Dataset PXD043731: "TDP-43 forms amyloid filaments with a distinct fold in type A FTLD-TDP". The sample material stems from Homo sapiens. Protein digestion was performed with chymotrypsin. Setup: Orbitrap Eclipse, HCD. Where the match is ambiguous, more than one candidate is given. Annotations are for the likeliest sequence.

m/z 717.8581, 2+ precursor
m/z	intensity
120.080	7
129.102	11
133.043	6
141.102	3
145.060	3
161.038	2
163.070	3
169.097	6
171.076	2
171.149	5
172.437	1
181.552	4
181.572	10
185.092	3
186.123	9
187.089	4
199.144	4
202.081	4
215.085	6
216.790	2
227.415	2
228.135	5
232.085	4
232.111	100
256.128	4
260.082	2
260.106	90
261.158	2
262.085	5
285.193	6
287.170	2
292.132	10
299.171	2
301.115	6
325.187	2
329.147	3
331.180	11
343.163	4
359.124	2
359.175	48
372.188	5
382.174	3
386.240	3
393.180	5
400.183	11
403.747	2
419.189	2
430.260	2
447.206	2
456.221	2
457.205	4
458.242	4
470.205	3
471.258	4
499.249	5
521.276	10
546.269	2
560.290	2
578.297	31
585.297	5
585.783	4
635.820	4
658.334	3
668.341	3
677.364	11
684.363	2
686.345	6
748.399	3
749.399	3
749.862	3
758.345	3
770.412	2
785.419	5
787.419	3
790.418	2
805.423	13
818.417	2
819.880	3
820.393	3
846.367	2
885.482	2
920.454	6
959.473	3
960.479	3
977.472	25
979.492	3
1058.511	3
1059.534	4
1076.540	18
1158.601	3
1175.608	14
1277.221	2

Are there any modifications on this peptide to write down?
Yes: carbamidomethylation on C1 and carbamidomethylation on C13.

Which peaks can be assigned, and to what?
y2 +C(cam)L at 292.13, y3 +T at 393.18, y4 +K at 521.28, y5 +G at 578.30, y6 +V at 677.36, y7 +A at 748.40, y8 +G at 805.42, y9 +D at 920.45, y10 +G at 977.47, y11 +V at 1076.54, y12 +V at 1175.61, b2 +C(cam)V at 260.11, b3 +V at 359.18, b4 +V at 458.24, b8 at 758.35, y5-H2O at 560.29, y8-H2O at 787.42, a1 at 133.04, a2 at 232.11, a3 at 331.18, VV-CO internal at 171.15, GK internal at 186.12, VV internal at 199.14, GAV internal at 228.14, TC(cam) internal at 262.09, VGK internal at 285.19, GKT internal at 287.17, GDGA internal at 301.12, VGDG internal at 329.15, DGAV internal at 343.16, VGKT internal at 386.24

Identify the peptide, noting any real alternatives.
C(cam)VVVGDGAVGKTC(cam)L
Reliability: 0.99
Next best: none in contention

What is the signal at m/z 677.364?
The identity of the m/z 677.364 peak is y6: the last 6 residues (VGKTCL), charge 1+.

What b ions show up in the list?
b2, b3, b4 and b8.

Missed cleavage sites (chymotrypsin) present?
No, none.

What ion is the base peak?
m/z 232.111: a2, the first 2 residues (CV), charge 1+, minus CO.